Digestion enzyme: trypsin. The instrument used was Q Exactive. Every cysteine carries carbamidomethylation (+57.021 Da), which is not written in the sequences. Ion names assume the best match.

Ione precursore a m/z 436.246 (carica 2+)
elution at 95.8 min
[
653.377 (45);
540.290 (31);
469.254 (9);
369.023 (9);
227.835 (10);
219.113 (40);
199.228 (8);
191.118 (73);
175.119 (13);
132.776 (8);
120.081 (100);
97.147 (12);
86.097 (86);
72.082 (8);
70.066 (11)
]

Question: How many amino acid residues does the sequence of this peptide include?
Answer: Residue count: 7.

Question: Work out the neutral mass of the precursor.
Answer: Using (m/z − 1.00728) × 2, the mass is 870.477 Da.

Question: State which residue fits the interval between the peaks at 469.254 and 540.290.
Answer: Measured gap 71.036 versus residue mass 71.037: a match to alanine (A).

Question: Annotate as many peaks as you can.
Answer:
175.119 → y1 +R
469.254 → y3 +FF
540.290 → y4 +A
653.377 → y5 +L
219.113 → b2 +AF
191.118 → a2
86.097 → immonium L/I
120.081 → immonium F

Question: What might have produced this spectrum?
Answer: AFLAFFR
Probability: 99%